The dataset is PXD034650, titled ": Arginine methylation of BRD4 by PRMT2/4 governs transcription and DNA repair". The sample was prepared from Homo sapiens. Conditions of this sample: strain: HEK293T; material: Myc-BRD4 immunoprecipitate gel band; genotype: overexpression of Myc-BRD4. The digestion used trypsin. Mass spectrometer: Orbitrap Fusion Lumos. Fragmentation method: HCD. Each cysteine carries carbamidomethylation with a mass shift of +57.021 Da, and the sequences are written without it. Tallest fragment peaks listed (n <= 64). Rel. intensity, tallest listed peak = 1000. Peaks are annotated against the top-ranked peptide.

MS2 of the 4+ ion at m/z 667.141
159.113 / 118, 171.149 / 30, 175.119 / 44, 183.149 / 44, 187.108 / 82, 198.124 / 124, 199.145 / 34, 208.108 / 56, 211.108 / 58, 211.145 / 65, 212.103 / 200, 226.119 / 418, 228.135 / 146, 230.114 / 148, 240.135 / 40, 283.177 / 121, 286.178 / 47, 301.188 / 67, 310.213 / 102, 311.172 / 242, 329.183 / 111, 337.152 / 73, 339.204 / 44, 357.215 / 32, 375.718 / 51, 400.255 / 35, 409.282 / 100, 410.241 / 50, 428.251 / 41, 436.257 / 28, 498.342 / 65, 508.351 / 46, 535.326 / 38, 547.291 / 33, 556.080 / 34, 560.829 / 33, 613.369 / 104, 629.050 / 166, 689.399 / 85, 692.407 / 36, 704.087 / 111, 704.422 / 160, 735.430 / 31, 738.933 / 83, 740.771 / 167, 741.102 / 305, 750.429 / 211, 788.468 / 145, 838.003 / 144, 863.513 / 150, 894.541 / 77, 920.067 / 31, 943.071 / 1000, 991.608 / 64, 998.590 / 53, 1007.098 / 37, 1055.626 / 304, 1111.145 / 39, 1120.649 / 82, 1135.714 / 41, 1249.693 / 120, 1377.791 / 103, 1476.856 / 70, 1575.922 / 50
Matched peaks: 175.119 is y1 +R | 498.342 is y4 +PII | 613.369 is y5 +S[Formyl] | 750.429 is y6 +H | 375.718 is y6++ | 863.513 is y7 +I | 991.608 is y8 +K | 1120.649 is y9 +E | 560.829 is y9++ | 1249.693 is y10 +E | 1377.791 is y11 +K | 689.399 is y11++ | 1476.856 is y12 +V | 738.933 is y12++ | 1575.922 is y13 +V | 788.468 is y13++ | 838.003 is y14++ +V | 894.541 is y15++ +L | 943.071 is y16++ +P | 629.050 is y16+++ | 1007.098 is y17++ +Q | 1055.626 is y18++ +P | 704.087 is y18+++ | 230.114 is b3 +AAS | 329.183 is b4 +V | 428.251 is b5 +V | 998.590 is y17-NH3++ | 1111.145 is y19-NH3++ | 212.103 is b3-H2O | 311.172 is b4-H2O | 410.241 is b5-H2O | 301.188 is a4 | 400.255 is a5 | 159.113 is int SV-CO | 171.149 is int VV-CO | 183.149 is int PL-CO | 187.108 is int SV | 198.124 is int QP-CO | 199.145 is int VV | 211.145 is int PL | 226.119 is int QP | 228.135 is int VQ | 286.178 is int SVV | 310.213 is int PLV | 339.204 is int QPL | 357.215 is int VKE | 409.282 is int PLVV | 436.257 is int PQPL | 508.351 is int PLVVV | 535.326 is int PQPLV | 704.422 is y18+++ isotope
Top hit: AASVVQPQPLVVVKEEKIHS[Formyl]PIIR (90%)
Modified residues: formylation on S20
Monoisotopic mass: 2664.5327 Da
Explained intensity: 85%
Bond coverage: 19 of 23
Protein: Bromodomain-containing protein 4 (BRD4, O60885)
Position in protein: 1098-1121
Protein's organism: Homo sapiens
Observed mass: 2664.535 Da